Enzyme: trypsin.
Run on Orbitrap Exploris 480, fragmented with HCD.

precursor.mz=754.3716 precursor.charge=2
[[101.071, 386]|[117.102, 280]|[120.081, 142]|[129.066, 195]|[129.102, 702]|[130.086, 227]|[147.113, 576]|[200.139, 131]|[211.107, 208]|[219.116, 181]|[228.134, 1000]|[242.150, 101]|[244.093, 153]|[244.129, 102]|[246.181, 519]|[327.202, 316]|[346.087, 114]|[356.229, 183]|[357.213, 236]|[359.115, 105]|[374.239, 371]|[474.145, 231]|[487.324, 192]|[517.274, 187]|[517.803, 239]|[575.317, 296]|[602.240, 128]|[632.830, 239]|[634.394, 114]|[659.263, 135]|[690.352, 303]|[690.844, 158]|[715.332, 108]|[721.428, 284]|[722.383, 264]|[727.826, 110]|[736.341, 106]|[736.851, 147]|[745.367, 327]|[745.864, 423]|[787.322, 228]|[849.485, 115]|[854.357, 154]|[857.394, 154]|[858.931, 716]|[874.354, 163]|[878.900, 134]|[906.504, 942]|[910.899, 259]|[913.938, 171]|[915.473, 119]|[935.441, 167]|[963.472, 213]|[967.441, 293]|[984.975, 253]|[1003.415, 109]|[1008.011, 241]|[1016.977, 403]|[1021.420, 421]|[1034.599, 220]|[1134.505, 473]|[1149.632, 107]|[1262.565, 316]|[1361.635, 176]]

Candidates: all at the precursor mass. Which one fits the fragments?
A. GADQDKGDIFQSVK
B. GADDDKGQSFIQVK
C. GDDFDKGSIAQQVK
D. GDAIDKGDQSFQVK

B, GADDDKGQSFIQVK. Matched b and y ions by option: 10 for A, 24 for B, 6 for C and 8 for D.

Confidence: 0.99
Ion assignments:
a2	101.071
imm. F	120.081
b2	129.066
y1-H2O	129.102
y1-NH3	130.086
y1	147.113
QV-CO internal	200.139
QV internal	228.134
IQ internal	242.150
b3	244.093
DK internal	244.129
y2	246.181
DDD internal	346.087
y3-H2O	356.229
y3-NH3	357.213
y3	374.239
b5	474.145
y4	487.324
y9²⁺	517.803
y10²⁺	575.317
b6	602.240
y11²⁺	632.830
y5	634.394
b7	659.263
y6	721.428
prec-H2O²⁺	745.367
prec-NH3²⁺	745.864
b8	787.322
y7	849.485
b9	874.354
y8	906.504
b10-H2O	1003.415
b10	1021.420
y9	1034.599
b11	1134.505
y10	1149.632
b12	1262.565
b13	1361.635